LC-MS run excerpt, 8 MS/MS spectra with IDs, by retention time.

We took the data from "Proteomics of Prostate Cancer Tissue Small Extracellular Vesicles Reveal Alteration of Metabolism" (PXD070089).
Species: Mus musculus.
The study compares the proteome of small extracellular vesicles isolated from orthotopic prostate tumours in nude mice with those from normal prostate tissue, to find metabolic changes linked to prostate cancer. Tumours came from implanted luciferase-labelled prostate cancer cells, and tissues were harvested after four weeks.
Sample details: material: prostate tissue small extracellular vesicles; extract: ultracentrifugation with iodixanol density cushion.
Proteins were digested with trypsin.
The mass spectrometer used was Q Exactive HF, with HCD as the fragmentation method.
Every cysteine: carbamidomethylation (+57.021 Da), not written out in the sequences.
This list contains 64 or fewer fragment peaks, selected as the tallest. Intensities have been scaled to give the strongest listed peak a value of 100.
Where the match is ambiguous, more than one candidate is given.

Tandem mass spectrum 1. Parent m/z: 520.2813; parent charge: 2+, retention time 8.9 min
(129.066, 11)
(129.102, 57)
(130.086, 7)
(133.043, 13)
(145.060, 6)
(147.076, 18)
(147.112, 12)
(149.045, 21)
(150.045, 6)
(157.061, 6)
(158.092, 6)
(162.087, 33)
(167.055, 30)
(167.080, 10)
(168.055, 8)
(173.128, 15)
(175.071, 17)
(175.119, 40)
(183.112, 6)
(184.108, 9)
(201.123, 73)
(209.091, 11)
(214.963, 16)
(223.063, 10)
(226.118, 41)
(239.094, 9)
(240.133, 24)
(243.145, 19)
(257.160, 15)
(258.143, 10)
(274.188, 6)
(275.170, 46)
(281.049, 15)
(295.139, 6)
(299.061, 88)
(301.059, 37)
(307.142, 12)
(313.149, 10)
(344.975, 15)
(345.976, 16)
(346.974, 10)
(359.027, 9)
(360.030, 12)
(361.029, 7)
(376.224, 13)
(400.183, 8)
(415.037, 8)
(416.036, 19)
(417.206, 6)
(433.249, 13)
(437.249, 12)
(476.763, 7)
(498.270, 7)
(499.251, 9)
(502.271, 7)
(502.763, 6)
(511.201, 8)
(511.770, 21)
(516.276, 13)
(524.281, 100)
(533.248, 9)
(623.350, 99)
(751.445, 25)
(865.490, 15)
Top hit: SSNKVSYVR, probability 99%
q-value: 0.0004
Species: Mus musculus
Assigned peaks:
(129.066, 11) n/a
(129.102, 57) n/a
(130.086, 7) n/a
(133.043, 13) n/a
(145.060, 6) n/a
(147.076, 18) a2
(147.112, 12) n/a
(149.045, 21) n/a
(150.045, 6) n/a
(157.061, 6) b2-H2O
(158.092, 6) y1-NH3
(162.087, 33) n/a
(167.055, 30) n/a
(167.080, 10) n/a
(168.055, 8) n/a
(173.128, 15) n/a
(175.071, 17) b2
(175.119, 40) y1
(183.112, 6) n/a
(184.108, 9) n/a
(201.123, 73) n/a
(209.091, 11) n/a
(214.963, 16) n/a
(223.063, 10) n/a
(226.118, 41) n/a
(239.094, 9) n/a
(240.133, 24) n/a
(243.145, 19) n/a
(257.160, 15) y2-NH3
(258.143, 10) n/a
(274.188, 6) y2
(275.170, 46) n/a
(281.049, 15) n/a
(295.139, 6) n/a
(299.061, 88) n/a
(301.059, 37) n/a
(307.142, 12) n/a
(313.149, 10) n/a
(344.975, 15) n/a
(345.976, 16) n/a
(346.974, 10) n/a
(359.027, 9) n/a
(360.030, 12) n/a
(361.029, 7) n/a
(376.224, 13) y6 2+
(400.183, 8) b4-NH3
(415.037, 8) n/a
(416.036, 19) n/a
(417.206, 6) b4
(433.249, 13) y7 2+
(437.249, 12) y3
(476.763, 7) y8 2+
(498.270, 7) b5-H2O
(499.251, 9) b5-NH3
(502.271, 7) n/a
(502.763, 6) n/a
(511.201, 8) n/a
(511.770, 21) prec-NH3 2+
(516.276, 13) b5
(524.281, 100) y4
(533.248, 9) n/a
(623.350, 99) y5
(751.445, 25) y6
(865.490, 15) y7

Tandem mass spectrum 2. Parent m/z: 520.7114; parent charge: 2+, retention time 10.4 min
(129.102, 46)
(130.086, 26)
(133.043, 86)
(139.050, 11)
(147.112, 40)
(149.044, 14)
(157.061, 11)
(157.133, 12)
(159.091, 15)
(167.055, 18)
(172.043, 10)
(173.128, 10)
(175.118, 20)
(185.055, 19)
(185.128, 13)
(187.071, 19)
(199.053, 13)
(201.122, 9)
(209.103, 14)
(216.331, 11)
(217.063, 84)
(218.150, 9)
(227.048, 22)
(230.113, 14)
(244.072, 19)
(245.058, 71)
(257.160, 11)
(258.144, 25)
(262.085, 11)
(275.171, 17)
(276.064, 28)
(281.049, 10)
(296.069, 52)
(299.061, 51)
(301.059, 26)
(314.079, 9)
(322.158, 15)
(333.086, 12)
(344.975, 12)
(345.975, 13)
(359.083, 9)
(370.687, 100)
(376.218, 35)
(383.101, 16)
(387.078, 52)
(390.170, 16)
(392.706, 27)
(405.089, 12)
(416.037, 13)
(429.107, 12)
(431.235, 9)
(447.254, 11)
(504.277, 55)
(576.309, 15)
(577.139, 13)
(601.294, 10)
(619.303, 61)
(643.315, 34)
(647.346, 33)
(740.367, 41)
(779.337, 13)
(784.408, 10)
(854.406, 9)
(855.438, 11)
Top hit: CTCDGATQK, probability 99%
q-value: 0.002
Assigned peaks:
(129.102, 46) y1-H2O
(130.086, 26) y1-NH3
(133.043, 86) a1
(139.050, 11) n/a
(147.112, 40) y1
(149.044, 14) n/a
(157.061, 11) n/a
(157.133, 12) n/a
(159.091, 15) n/a
(167.055, 18) n/a
(172.043, 10) n/a
(173.128, 10) n/a
(175.118, 20) n/a
(185.055, 19) n/a
(185.128, 13) n/a
(187.071, 19) n/a
(199.053, 13) n/a
(201.122, 9) n/a
(209.103, 14) n/a
(216.331, 11) n/a
(217.063, 84) n/a
(218.150, 9) n/a
(227.048, 22) n/a
(230.113, 14) int(GAT)
(244.072, 19) b2-H2O
(245.058, 71) n/a
(257.160, 11) y2-H2O
(258.144, 25) y2-NH3
(262.085, 11) b2
(275.171, 17) y2
(276.064, 28) n/a
(281.049, 10) n/a
(296.069, 52) n/a
(299.061, 51) n/a
(301.059, 26) n/a
(314.079, 9) n/a
(322.158, 15) n/a
(333.086, 12) int(CDG)
(344.975, 12) n/a
(345.975, 13) n/a
(359.083, 9) n/a
(370.687, 100) n/a
(376.218, 35) y3
(383.101, 16) n/a
(387.078, 52) n/a
(390.170, 16) y7 2+
(392.706, 27) n/a
(405.089, 12) n/a
(416.037, 13) n/a
(429.107, 12) n/a
(431.235, 9) n/a
(447.254, 11) y4
(504.277, 55) y5
(576.309, 15) n/a
(577.139, 13) n/a
(601.294, 10) y6-H2O
(619.303, 61) y6
(643.315, 34) n/a
(647.346, 33) n/a
(740.367, 41) n/a
(779.337, 13) y7
(784.408, 10) n/a
(854.406, 9) n/a
(855.438, 11) n/a

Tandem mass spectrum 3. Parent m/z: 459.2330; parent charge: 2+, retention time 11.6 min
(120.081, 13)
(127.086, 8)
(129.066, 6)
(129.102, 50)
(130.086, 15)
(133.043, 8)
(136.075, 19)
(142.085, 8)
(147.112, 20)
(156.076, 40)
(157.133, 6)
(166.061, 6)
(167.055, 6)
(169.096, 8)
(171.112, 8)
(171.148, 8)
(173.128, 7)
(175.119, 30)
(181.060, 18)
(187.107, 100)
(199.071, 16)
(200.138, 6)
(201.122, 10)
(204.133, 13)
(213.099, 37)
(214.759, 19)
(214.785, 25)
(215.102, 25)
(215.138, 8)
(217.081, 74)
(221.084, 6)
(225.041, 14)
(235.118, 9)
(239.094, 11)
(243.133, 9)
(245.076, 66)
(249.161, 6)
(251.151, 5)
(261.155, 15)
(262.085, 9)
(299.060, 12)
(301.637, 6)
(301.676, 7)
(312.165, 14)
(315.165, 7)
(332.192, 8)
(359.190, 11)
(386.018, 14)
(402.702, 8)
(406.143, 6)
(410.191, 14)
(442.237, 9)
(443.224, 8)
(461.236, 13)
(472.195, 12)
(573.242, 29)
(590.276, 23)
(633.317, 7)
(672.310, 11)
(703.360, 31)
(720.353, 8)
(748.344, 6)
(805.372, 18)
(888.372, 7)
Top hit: DVIEEQGK, probability 99%
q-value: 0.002
Species: Mus musculus
Assigned peaks:
(120.081, 13) n/a
(127.086, 8) n/a
(129.066, 6) n/a
(129.102, 50) y1-H2O
(130.086, 15) y1-NH3
(133.043, 8) n/a
(136.075, 19) n/a
(142.085, 8) n/a
(147.112, 20) y1
(156.076, 40) n/a
(157.133, 6) n/a
(166.061, 6) n/a
(167.055, 6) n/a
(169.096, 8) n/a
(171.112, 8) n/a
(171.148, 8) n/a
(173.128, 7) n/a
(175.119, 30) n/a
(181.060, 18) n/a
(187.107, 100) a2
(199.071, 16) n/a
(200.138, 6) n/a
(201.122, 10) n/a
(204.133, 13) y2
(213.099, 37) n/a
(214.759, 19) n/a
(214.785, 25) n/a
(215.102, 25) b2
(215.138, 8) n/a
(217.081, 74) n/a
(221.084, 6) n/a
(225.041, 14) n/a
(235.118, 9) n/a
(239.094, 11) n/a
(243.133, 9) n/a
(245.076, 66) n/a
(249.161, 6) n/a
(251.151, 5) n/a
(261.155, 15) n/a
(262.085, 9) n/a
(299.060, 12) n/a
(301.637, 6) n/a
(301.676, 7) n/a
(312.165, 14) n/a
(315.165, 7) y3-NH3
(332.192, 8) y3
(359.190, 11) n/a
(386.018, 14) n/a
(402.702, 8) n/a
(406.143, 6) n/a
(410.191, 14) n/a
(442.237, 9) n/a
(443.224, 8) y4-H2O
(461.236, 13) y4
(472.195, 12) n/a
(573.242, 29) n/a
(590.276, 23) y5
(633.317, 7) n/a
(672.310, 11) n/a
(703.360, 31) y6
(720.353, 8) n/a
(748.344, 6) n/a
(805.372, 18) n/a
(888.372, 7) n/a

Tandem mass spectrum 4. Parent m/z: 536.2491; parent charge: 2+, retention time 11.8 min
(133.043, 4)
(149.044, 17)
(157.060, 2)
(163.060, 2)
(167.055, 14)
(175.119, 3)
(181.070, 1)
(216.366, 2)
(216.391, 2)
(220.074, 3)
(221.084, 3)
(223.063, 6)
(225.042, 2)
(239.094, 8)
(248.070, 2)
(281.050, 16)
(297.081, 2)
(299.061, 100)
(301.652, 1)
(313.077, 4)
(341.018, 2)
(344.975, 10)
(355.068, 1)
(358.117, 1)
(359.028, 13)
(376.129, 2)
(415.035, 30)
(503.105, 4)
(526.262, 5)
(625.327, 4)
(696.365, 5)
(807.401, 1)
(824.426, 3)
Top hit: CSQAVSYTR, probability 90%
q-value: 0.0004
Species: Mus musculus
Assigned peaks:
(133.043, 4) a1
(149.044, 17) n/a
(157.060, 2) n/a
(163.060, 2) n/a
(167.055, 14) n/a
(175.119, 3) y1
(181.070, 1) n/a
(216.366, 2) n/a
(216.391, 2) n/a
(220.074, 3) a2
(221.084, 3) n/a
(223.063, 6) n/a
(225.042, 2) n/a
(239.094, 8) n/a
(248.070, 2) b2
(281.050, 16) n/a
(297.081, 2) n/a
(299.061, 100) n/a
(301.652, 1) n/a
(313.077, 4) n/a
(341.018, 2) n/a
(344.975, 10) n/a
(355.068, 1) n/a
(358.117, 1) b3-H2O
(359.028, 13) n/a
(376.129, 2) b3
(415.035, 30) n/a
(503.105, 4) n/a
(526.262, 5) y4
(625.327, 4) y5
(696.365, 5) y6
(807.401, 1) y7-NH3
(824.426, 3) y7

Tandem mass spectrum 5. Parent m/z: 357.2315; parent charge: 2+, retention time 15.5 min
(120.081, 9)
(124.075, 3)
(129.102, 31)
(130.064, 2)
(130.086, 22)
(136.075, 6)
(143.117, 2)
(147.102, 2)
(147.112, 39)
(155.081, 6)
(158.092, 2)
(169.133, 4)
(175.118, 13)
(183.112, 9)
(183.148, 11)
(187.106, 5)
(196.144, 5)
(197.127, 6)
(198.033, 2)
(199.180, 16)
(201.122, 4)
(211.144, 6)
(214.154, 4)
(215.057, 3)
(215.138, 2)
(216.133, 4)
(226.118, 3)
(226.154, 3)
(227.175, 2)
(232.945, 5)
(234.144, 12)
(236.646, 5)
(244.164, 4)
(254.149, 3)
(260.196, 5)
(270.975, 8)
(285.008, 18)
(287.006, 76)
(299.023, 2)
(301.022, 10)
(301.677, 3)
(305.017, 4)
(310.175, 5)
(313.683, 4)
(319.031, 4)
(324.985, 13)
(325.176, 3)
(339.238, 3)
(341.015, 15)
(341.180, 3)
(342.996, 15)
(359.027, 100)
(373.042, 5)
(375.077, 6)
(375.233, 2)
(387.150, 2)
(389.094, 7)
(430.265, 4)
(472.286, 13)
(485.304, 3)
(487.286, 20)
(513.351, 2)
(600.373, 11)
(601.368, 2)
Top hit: ILGPVSK, probability 95%
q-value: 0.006
Species: Mus musculus
Assigned peaks:
(120.081, 9) n/a
(124.075, 3) n/a
(129.102, 31) y1-H2O
(130.064, 2) n/a
(130.086, 22) y1-NH3
(136.075, 6) n/a
(143.117, 2) n/a
(147.102, 2) n/a
(147.112, 39) y1
(155.081, 6) n/a
(158.092, 2) n/a
(169.133, 4) n/a
(175.118, 13) n/a
(183.112, 9) n/a
(183.148, 11) n/a
(187.106, 5) n/a
(196.144, 5) n/a
(197.127, 6) n/a
(198.033, 2) n/a
(199.180, 16) a2
(201.122, 4) n/a
(211.144, 6) n/a
(214.154, 4) n/a
(215.057, 3) n/a
(215.138, 2) n/a
(216.133, 4) y2-H2O
(226.118, 3) n/a
(226.154, 3) n/a
(227.175, 2) b2
(232.945, 5) n/a
(234.144, 12) y2
(236.646, 5) n/a
(244.164, 4) n/a
(254.149, 3) int(GPV)
(260.196, 5) n/a
(270.975, 8) n/a
(285.008, 18) n/a
(287.006, 76) n/a
(299.023, 2) n/a
(301.022, 10) n/a
(301.677, 3) n/a
(305.017, 4) n/a
(310.175, 5) n/a
(313.683, 4) n/a
(319.031, 4) n/a
(324.985, 13) n/a
(325.176, 3) n/a
(339.238, 3) n/a
(341.015, 15) n/a
(341.180, 3) int(GPVS)
(342.996, 15) n/a
(359.027, 100) n/a
(373.042, 5) n/a
(375.077, 6) n/a
(375.233, 2) n/a
(387.150, 2) n/a
(389.094, 7) n/a
(430.265, 4) y4
(472.286, 13) n/a
(485.304, 3) n/a
(487.286, 20) y5
(513.351, 2) n/a
(600.373, 11) y6
(601.368, 2) n/a

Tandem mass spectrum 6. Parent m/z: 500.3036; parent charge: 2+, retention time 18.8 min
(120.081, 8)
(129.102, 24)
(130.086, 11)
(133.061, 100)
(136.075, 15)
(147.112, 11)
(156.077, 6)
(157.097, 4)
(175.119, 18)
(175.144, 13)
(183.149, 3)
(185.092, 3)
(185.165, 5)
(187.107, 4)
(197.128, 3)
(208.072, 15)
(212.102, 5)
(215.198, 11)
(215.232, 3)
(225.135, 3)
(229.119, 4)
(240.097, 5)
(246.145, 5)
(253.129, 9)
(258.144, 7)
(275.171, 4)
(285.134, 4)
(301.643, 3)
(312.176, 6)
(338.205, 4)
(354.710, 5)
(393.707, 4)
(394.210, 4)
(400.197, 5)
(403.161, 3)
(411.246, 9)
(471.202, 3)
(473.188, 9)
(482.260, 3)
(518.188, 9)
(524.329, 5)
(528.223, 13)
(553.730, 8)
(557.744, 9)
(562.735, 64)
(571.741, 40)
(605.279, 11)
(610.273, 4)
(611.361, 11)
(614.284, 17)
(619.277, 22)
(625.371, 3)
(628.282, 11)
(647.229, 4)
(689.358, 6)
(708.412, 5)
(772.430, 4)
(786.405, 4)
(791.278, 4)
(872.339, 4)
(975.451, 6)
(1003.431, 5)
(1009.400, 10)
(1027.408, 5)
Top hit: KVFHILDK, probability 90%
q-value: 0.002
Species: Mus musculus
Assigned peaks:
(120.081, 8) F immonium
(129.102, 24) y1-H2O
(130.086, 11) y1-NH3
(133.061, 100) n/a
(136.075, 15) n/a
(147.112, 11) y1
(156.077, 6) n/a
(157.097, 4) n/a
(175.119, 18) n/a
(175.144, 13) n/a
(183.149, 3) n/a
(185.092, 3) n/a
(185.165, 5) n/a
(187.107, 4) n/a
(197.128, 3) n/a
(208.072, 15) n/a
(212.102, 5) n/a
(215.198, 11) n/a
(215.232, 3) n/a
(225.135, 3) n/a
(229.119, 4) n/a
(240.097, 5) n/a
(246.145, 5) n/a
(253.129, 9) n/a
(258.144, 7) n/a
(275.171, 4) n/a
(285.134, 4) n/a
(301.643, 3) n/a
(312.176, 6) n/a
(338.205, 4) n/a
(354.710, 5) n/a
(393.707, 4) n/a
(394.210, 4) n/a
(400.197, 5) n/a
(403.161, 3) n/a
(411.246, 9) n/a
(471.202, 3) n/a
(473.188, 9) n/a
(482.260, 3) n/a
(518.188, 9) n/a
(524.329, 5) n/a
(528.223, 13) n/a
(553.730, 8) n/a
(557.744, 9) n/a
(562.735, 64) n/a
(571.741, 40) n/a
(605.279, 11) n/a
(610.273, 4) n/a
(611.361, 11) n/a
(614.284, 17) n/a
(619.277, 22) n/a
(625.371, 3) b5
(628.282, 11) n/a
(647.229, 4) n/a
(689.358, 6) n/a
(708.412, 5) n/a
(772.430, 4) y6
(786.405, 4) n/a
(791.278, 4) n/a
(872.339, 4) n/a
(975.451, 6) n/a
(1003.431, 5) n/a
(1009.400, 10) n/a
(1027.408, 5) n/a

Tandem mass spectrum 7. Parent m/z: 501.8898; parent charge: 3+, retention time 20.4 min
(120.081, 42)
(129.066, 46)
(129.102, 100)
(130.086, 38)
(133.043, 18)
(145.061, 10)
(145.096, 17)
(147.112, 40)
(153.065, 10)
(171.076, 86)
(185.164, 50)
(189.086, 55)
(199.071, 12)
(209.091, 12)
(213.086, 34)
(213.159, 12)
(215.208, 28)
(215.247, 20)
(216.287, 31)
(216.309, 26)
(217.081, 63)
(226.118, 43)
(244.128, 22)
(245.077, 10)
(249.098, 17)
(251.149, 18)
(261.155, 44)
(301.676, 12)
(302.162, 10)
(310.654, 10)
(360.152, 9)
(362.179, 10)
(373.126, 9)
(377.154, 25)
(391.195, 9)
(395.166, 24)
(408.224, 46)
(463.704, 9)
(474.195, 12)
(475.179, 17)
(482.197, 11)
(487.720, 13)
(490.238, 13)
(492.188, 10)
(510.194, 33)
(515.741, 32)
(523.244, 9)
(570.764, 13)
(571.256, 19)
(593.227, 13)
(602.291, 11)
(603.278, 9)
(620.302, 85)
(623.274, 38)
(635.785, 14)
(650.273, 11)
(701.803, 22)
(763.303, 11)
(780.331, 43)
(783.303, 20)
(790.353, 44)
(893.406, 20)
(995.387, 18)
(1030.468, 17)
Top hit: TDEQHLCPDFNK, probability 99%
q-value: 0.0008
Species: Mus musculus
Assigned peaks:
(120.081, 42) F immonium
(129.066, 46) n/a
(129.102, 100) y1-H2O
(130.086, 38) y1-NH3
(133.043, 18) C(cam) immonium
(145.061, 10) n/a
(145.096, 17) n/a
(147.112, 40) y1
(153.065, 10) n/a
(171.076, 86) n/a
(185.164, 50) n/a
(189.086, 55) a2
(199.071, 12) b2-H2O
(209.091, 12) n/a
(213.086, 34) int(PD)
(213.159, 12) n/a
(215.208, 28) n/a
(215.247, 20) n/a
(216.287, 31) n/a
(216.309, 26) n/a
(217.081, 63) b2
(226.118, 43) n/a
(244.128, 22) y2-NH3
(245.077, 10) int(DE)
(249.098, 17) n/a
(251.149, 18) int(HL)
(261.155, 44) y2
(301.676, 12) n/a
(302.162, 10) n/a
(310.654, 10) y5 2+
(360.152, 9) int(PDF)
(362.179, 10) n/a
(373.126, 9) n/a
(377.154, 25) int(EQH-H2O)
(391.195, 9) y3-NH3
(395.166, 24) int(EQH)
(408.224, 46) y3
(463.704, 9) n/a
(474.195, 12) int(PDFN)
(475.179, 17) n/a
(482.197, 11) b8-H2O 2+
(487.720, 13) n/a
(490.238, 13) n/a
(492.188, 10) n/a
(510.194, 33) int(DEQH)
(515.741, 32) y8 2+
(523.244, 9) y4
(570.764, 13) y9-H2O 2+
(571.256, 19) y9-NH3 2+
(593.227, 13) b5-H2O
(602.291, 11) y5-H2O
(603.278, 9) y5-NH3
(620.302, 85) y5
(623.274, 38) n/a
(635.785, 14) y10-NH3 2+
(650.273, 11) n/a
(701.803, 22) y11 2+
(763.303, 11) y6-NH3
(780.331, 43) y6
(783.303, 20) n/a
(790.353, 44) n/a
(893.406, 20) y7
(995.387, 18) n/a
(1030.468, 17) y8

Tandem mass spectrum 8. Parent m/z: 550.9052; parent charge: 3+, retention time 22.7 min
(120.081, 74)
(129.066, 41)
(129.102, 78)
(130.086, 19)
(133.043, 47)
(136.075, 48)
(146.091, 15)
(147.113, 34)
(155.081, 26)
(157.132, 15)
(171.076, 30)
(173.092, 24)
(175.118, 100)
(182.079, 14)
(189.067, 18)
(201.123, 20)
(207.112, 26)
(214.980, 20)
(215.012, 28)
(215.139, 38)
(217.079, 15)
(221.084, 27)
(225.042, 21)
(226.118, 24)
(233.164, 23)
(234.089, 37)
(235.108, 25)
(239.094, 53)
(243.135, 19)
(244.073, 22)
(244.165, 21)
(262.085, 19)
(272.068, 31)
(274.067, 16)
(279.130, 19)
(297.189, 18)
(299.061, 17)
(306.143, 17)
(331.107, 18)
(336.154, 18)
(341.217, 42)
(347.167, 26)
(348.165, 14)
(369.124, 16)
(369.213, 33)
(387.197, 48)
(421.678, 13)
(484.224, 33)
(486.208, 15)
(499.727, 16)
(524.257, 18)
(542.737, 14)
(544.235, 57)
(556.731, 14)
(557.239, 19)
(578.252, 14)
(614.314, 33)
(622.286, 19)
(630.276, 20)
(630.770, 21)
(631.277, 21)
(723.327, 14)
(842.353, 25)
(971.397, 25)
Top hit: CTSFALESCAHPDR, probability 99%
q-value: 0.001
Species: Mus musculus
Assigned peaks:
(120.081, 74) F immonium
(129.066, 41) n/a
(129.102, 78) n/a
(130.086, 19) n/a
(133.043, 47) a1
(136.075, 48) n/a
(146.091, 15) n/a
(147.113, 34) n/a
(155.081, 26) n/a
(157.132, 15) n/a
(171.076, 30) n/a
(173.092, 24) n/a
(175.118, 100) y1
(182.079, 14) n/a
(189.067, 18) n/a
(201.123, 20) n/a
(207.112, 26) n/a
(214.980, 20) n/a
(215.012, 28) n/a
(215.139, 38) n/a
(217.079, 15) n/a
(221.084, 27) n/a
(225.042, 21) n/a
(226.118, 24) n/a
(233.164, 23) n/a
(234.089, 37) a2
(235.108, 25) n/a
(239.094, 53) n/a
(243.135, 19) n/a
(244.073, 22) b2-H2O
(244.165, 21) n/a
(262.085, 19) b2
(272.068, 31) n/a
(274.067, 16) n/a
(279.130, 19) n/a
(297.189, 18) n/a
(299.061, 17) n/a
(306.143, 17) int(SFA)
(331.107, 18) b3-H2O
(336.154, 18) int(TSF)
(341.217, 42) n/a
(347.167, 26) n/a
(348.165, 14) n/a
(369.124, 16) n/a
(369.213, 33) n/a
(387.197, 48) y3
(421.678, 13) y7 2+
(484.224, 33) n/a
(486.208, 15) n/a
(499.727, 16) n/a
(524.257, 18) y4
(542.737, 14) n/a
(544.235, 57) n/a
(556.731, 14) n/a
(557.239, 19) n/a
(578.252, 14) n/a
(614.314, 33) n/a
(622.286, 19) n/a
(630.276, 20) n/a
(630.770, 21) n/a
(631.277, 21) n/a
(723.327, 14) n/a
(842.353, 25) y7
(971.397, 25) y8